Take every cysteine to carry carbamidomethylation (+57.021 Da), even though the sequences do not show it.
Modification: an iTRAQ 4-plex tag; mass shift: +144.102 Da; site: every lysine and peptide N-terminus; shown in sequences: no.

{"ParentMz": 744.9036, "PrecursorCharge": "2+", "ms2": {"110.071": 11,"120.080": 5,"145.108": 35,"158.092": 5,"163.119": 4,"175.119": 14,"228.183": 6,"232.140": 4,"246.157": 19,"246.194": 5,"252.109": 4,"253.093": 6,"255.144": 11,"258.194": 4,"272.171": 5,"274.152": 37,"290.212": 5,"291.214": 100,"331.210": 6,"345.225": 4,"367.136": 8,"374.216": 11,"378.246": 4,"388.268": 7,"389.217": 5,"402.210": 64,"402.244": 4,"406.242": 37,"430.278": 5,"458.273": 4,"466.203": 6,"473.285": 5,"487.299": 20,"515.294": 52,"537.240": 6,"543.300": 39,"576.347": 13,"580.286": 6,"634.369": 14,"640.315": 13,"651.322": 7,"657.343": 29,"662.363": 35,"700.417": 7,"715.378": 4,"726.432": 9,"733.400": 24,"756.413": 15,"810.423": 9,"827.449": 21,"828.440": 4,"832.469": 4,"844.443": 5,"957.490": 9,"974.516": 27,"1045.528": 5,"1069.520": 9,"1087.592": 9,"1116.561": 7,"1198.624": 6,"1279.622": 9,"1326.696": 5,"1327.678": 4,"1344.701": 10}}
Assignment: EQLFAVNHDK
Confidence: firm, 99%
Chemical formula: C61[13C]6H105N17[15N]2O19 | Mass error: -3.3 ppm | Cleavages seen: 9 of 9
Labelled peaks:
ion	m/z
y1	291.214
b2	402.210
b3	515.294
y3	543.300
y2	406.242
b1	274.152
b4	662.363
cleaved tag	145.108
y4	657.343
y7	974.516
b5	733.400
y6	827.449
a3	487.299
a1	246.157
y5	756.413
a4	634.369
y4-NH3	640.315
a2	374.216
imm(H)	110.071
y6-NH3	810.423
y7-NH3	957.490
y8	1087.592
NHD internal	367.136
HD internal	253.093
y9-NH3	1198.624
VNHD internal	466.203
y2-NH3	389.217
imm(F)	120.080
b6	832.469
NH internal	252.109

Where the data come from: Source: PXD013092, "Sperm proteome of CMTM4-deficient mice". The sample analysed here came from Mus musculus. Sample details: material: sperm; itraq mix: Cmtm4 knockout and wild type. The sample was digested using trypsin. The peptides were measured on Q Exactive.